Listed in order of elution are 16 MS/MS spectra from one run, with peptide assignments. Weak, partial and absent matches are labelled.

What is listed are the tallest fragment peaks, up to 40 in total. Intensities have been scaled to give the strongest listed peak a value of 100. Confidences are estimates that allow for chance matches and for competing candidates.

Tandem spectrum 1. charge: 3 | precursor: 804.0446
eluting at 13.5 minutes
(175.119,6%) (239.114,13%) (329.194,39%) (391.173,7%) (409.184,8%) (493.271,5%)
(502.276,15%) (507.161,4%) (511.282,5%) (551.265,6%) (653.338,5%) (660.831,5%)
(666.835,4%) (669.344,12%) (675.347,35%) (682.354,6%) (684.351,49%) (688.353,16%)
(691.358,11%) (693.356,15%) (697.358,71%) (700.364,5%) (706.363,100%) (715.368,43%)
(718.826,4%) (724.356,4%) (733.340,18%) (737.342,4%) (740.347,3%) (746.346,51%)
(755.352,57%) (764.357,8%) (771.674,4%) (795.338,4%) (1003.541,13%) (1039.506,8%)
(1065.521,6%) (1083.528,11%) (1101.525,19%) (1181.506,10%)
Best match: not identified

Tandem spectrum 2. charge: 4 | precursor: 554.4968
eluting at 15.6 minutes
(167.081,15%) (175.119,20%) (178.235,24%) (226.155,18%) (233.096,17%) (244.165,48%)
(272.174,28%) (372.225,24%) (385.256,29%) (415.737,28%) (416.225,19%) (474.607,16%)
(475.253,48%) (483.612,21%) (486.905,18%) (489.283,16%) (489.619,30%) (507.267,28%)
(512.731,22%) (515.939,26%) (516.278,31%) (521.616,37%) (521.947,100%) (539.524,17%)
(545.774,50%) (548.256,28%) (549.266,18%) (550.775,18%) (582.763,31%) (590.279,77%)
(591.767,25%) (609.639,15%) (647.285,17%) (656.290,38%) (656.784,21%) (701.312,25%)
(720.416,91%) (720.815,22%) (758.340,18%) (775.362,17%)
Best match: unidentified

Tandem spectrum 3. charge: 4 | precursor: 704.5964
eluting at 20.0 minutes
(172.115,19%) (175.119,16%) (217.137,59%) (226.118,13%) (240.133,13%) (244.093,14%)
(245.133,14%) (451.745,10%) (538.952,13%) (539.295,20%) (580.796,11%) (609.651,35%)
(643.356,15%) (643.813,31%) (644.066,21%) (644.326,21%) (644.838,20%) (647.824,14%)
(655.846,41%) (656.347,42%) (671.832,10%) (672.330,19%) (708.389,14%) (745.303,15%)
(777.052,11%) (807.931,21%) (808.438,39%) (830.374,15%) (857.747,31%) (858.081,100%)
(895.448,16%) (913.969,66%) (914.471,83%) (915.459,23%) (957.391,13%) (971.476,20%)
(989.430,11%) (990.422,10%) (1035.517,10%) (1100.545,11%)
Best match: no reliable match

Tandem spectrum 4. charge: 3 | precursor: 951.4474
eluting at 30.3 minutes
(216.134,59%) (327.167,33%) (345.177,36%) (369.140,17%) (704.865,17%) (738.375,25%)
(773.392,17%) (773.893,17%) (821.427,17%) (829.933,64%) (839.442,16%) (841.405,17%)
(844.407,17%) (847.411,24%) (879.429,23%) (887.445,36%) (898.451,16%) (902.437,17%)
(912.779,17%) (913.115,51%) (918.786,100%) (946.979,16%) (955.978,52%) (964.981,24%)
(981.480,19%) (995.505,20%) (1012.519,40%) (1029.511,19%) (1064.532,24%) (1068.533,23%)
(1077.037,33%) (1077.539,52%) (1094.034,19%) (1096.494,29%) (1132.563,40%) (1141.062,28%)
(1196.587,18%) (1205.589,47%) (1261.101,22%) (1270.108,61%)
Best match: no reliable match

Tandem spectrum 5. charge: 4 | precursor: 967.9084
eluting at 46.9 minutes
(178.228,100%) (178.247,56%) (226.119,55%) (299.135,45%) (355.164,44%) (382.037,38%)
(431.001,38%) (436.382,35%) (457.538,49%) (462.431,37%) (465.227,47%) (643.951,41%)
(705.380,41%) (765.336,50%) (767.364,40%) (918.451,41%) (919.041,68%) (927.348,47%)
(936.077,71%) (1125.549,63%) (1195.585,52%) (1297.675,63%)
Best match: no reliable match

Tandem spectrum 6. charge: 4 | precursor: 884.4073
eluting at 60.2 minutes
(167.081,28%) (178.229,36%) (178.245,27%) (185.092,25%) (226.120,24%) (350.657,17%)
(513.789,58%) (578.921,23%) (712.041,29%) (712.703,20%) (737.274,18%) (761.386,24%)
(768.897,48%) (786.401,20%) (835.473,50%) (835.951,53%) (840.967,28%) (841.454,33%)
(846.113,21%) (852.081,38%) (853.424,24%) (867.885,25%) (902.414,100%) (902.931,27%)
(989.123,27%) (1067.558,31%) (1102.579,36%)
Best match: no confident match

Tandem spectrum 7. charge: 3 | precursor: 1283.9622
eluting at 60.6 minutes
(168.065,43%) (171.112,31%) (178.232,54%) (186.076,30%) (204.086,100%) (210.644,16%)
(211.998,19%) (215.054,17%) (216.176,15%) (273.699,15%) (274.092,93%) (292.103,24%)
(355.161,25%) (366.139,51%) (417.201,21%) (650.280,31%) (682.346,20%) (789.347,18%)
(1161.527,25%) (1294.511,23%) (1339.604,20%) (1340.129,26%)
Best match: no confident match

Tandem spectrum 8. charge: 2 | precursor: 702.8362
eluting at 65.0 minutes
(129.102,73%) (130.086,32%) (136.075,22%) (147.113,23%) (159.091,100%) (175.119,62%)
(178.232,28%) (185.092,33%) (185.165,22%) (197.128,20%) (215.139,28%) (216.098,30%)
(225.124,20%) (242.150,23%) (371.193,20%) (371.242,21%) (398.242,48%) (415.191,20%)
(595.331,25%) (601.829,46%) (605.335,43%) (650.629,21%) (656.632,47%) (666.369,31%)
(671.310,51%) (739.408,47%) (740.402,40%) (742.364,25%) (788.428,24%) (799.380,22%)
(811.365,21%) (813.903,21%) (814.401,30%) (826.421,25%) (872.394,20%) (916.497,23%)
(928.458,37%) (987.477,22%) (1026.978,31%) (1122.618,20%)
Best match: not identified

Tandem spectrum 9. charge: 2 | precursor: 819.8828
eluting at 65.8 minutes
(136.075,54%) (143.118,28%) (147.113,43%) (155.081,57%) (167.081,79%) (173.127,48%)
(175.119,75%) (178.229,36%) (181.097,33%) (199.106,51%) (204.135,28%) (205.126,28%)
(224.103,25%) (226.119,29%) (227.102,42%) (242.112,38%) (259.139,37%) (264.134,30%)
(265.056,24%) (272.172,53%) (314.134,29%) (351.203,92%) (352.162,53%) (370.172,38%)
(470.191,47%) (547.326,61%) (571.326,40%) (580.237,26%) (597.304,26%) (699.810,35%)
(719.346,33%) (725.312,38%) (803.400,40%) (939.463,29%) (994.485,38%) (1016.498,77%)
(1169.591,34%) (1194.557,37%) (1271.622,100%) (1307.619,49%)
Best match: none found

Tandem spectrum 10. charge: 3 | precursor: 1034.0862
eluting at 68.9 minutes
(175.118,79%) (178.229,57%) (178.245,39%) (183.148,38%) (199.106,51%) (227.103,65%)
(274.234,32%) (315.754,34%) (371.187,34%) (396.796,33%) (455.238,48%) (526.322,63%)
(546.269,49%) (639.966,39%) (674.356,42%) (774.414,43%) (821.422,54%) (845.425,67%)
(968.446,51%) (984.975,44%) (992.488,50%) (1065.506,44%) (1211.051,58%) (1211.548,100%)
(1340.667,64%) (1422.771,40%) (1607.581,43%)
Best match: none found

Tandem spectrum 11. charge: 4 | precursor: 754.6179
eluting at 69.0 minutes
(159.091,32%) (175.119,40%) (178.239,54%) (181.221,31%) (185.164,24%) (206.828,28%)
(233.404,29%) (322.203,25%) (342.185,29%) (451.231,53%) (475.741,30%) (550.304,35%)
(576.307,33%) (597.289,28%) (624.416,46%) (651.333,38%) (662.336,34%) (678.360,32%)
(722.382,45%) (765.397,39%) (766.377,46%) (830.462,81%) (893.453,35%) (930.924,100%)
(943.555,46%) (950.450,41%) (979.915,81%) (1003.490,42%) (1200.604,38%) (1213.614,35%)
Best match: no peptide assigned

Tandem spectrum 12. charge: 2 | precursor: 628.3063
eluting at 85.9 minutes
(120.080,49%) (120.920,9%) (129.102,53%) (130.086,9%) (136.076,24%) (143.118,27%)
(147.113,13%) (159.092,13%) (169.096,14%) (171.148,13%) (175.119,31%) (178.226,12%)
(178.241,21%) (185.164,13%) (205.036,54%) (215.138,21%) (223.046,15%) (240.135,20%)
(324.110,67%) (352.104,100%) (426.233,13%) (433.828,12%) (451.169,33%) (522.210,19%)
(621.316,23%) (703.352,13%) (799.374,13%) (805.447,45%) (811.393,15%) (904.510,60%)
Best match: unknown

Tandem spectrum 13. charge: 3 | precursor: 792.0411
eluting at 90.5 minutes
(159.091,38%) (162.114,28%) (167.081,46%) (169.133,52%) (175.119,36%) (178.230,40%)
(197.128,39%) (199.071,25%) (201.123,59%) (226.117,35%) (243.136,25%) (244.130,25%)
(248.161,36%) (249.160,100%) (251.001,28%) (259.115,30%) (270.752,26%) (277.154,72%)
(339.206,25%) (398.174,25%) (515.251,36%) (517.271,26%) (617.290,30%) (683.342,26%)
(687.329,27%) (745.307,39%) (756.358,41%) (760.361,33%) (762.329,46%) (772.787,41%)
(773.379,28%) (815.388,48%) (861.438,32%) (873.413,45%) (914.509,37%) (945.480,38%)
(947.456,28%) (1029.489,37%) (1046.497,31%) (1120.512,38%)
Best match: unidentified

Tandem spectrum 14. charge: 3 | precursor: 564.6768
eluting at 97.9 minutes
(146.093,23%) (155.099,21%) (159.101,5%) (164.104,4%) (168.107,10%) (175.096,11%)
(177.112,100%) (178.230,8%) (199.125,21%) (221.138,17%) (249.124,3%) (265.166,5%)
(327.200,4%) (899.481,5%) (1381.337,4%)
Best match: no reliable match

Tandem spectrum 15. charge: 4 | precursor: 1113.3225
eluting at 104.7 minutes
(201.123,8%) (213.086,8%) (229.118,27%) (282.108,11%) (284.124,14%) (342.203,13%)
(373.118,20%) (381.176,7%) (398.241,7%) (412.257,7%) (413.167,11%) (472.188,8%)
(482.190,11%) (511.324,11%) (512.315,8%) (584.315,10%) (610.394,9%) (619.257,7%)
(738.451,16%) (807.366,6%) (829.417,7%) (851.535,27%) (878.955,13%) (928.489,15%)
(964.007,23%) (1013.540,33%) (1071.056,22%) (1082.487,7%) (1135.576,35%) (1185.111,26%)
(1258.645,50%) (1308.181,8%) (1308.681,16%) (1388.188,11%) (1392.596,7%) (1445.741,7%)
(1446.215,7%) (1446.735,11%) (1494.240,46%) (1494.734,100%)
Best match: unassigned

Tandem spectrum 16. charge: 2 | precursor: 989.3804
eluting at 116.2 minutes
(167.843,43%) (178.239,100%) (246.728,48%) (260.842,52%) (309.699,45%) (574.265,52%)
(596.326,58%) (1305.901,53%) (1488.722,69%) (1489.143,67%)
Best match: DGPHGDY[Phospho]QGGEGPGHDFR
ID confidence: 45%
Fragment matches: {"574.265": "y4"}

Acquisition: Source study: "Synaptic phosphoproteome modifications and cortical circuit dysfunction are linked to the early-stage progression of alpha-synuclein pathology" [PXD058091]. Taxon: Mus musculus. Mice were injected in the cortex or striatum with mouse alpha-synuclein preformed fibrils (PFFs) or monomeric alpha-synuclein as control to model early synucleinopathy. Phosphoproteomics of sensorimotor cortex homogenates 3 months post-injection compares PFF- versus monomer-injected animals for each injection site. The sample: strain: C57; material: sensorimotor cortex homogenate; treatment: alpha-synuclein preformed fibrils; time: 3 months post-injection; extract: phosphopeptide enrichment (PolyMAC). For digestion, trypsin was used. The instrument was Orbitrap Fusion Lumos, and the fragmentation method was HCD.